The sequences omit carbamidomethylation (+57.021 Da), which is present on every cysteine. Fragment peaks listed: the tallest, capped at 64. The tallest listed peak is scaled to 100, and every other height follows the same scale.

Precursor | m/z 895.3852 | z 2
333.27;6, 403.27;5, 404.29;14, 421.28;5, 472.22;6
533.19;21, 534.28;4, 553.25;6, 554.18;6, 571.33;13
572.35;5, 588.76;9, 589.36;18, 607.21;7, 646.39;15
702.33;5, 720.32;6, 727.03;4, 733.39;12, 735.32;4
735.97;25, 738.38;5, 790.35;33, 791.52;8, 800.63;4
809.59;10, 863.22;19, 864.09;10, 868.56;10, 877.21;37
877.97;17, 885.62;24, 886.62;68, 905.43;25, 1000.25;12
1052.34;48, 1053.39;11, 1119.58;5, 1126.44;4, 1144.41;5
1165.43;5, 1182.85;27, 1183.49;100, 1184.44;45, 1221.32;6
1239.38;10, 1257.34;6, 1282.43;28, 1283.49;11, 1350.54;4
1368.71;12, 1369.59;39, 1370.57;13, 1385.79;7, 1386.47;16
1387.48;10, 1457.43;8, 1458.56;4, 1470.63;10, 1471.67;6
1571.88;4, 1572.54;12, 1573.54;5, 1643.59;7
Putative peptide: N(+0.98)GFTSVMM(+15.99)DGSLEADAK
Posterior probability: 98%
Mods: deamidation on N1 and oxidation on M8; Calculated mass: 1788.7546 Da; Mass error: +0.7 ppm; Share of listed intensity explained: 75%; Precursor neutral mass: 1788.756 Da
Fragment ions:
333.27: y3
403.27: b4-H2O
404.29: y4
421.28: b4
533.19: y5
534.28: y5 M+1
589.36: b6-H2O
607.21: b6
646.39: y6
720.32: b7-H2O
733.39: y7
735.97: y14++
738.38: b7
790.35: y8
791.52: y8 M+1
809.59: y15++
886.62: parent-H2O++
905.43: y9
1000.25: b9
1052.34: y10
1053.39: y10 M+1
1126.44: b11-H2O
1144.41: b11
1165.43: y11-H2O
1183.49: y11
1184.44: y11 M+1
1239.38: b12-H2O
1257.34: b12
1282.43: y12
1283.49: y12 M+1
1368.71: b13-H2O
1369.59: y13
1370.57: y13 M+1
1386.47: b13
1387.48: b13 M+1
1457.43: b14
1458.56: b14 M+1
1470.63: y14
1471.67: y14 M+1
1572.54: b15
1573.54: b15 M+1
1643.59: b16

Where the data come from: The study covers Synechococcus sp. and Picosynechococcus sp. PCC 7002. APEX2 proximity labelling was used to map the thylakoid lumen proteome of the cyanobacterium Synechococcus sp. PCC 7002. Biotinylated proteins from cells expressing lumen-targeted PsbU-APEX2 were compared with those from cells expressing cytoplasmic GFP-APEX2 (two independent samples each) by label-free proteomics. Sample details: strain: PCC 7002; material: cells; medium: A+ medium, 37 °C, continuous light; treatment: biotin-phenol 2.5 mM 30 min then H2O2 10 mM 1 min (APEX2 labelling); extract: streptavidin enrichment of biotinylated proteins, on-bead trypsin digest. Protease: trypsin. For these measurements the instrument was Q Exactive HF-X. Fragment masses are of low resolution, good to about 0.5 m/z.